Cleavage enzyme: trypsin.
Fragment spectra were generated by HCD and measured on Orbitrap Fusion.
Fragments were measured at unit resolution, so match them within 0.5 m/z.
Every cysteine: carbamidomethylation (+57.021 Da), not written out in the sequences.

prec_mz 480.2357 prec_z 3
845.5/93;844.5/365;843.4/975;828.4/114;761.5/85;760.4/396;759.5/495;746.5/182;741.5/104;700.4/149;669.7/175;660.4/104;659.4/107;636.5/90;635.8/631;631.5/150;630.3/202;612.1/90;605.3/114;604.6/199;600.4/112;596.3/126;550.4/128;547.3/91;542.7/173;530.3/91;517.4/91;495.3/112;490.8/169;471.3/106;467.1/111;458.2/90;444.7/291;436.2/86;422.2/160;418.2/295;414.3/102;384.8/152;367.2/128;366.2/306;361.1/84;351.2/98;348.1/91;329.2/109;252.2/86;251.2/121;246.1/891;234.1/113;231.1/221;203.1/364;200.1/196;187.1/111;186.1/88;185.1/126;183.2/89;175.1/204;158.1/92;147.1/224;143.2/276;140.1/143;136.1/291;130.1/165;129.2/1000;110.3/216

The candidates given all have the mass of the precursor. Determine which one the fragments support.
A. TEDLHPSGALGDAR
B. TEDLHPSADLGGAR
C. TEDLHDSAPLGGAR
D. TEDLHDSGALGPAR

A, which is TEDLHPSGALGDAR.

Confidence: high
Fragment ions:
| m/z | ion |
|---|---|
| 158.1 | y1-NH3 |
| 175.1 | y1 |
| 203.1 | a2 |
| 231.1 | b2 |
| 246.1 | y2 |
| 361.1 | y3 |
| 418.2 | y4 |
| 422.2 | y9++ |
| 490.8 | y10++ |
| 547.3 | y11++ |
| 596.3 | b5 |
| 605.3 | y12++ |
| 659.4 | y7 |
| 843.4 | y9 |
| 844.5 | y9 isotope |